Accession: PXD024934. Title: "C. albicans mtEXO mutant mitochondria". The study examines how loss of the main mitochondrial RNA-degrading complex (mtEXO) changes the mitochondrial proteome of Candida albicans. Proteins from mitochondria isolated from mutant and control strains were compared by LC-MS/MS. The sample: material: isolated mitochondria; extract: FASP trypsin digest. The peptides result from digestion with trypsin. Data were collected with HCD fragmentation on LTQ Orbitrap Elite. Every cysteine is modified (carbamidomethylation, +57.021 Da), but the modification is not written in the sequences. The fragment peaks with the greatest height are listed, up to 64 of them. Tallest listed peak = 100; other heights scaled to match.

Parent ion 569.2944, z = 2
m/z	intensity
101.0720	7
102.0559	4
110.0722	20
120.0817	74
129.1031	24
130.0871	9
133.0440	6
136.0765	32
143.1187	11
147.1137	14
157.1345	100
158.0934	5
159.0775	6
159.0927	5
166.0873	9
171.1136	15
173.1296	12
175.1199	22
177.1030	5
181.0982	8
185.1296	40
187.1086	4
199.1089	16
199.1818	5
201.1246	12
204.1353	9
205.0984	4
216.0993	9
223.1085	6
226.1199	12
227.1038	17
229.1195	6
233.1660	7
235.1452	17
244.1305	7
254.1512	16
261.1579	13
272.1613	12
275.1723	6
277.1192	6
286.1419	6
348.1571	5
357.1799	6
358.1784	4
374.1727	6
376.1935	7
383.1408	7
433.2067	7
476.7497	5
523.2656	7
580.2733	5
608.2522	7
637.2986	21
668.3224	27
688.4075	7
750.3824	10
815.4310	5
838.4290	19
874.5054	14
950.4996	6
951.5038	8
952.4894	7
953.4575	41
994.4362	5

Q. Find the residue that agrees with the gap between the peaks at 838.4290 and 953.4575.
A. The spacing of 115.0285 matches asparagine (N) with deamidation, whose residue mass is 115.0269.

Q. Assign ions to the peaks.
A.
175.1199  y1 +R
668.3224  y5
838.4290  y7 +GI
953.4575  y8 +N(deam)
185.1296  b2 +AI
357.1799  b4 +N(deam)G
158.0934  y1-17
157.1345  a2
272.1613  a3
143.1187  internal-GI-28
171.1136  internal-GI
201.1246  internal-IN(deam)-28
216.0993  internal-TN
229.1195  internal-IN(deam)
286.1419  internal-IN(deam)G
120.0817  imm F

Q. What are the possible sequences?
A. AIN(deam)GITNFMR (firm, 99%)

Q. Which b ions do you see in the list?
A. b2 and b4.

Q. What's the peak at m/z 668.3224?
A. Identity of m/z 668.3224: y5 - the last 5 residues (TNFMR), charge 1+.

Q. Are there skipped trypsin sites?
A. The peptide contains none.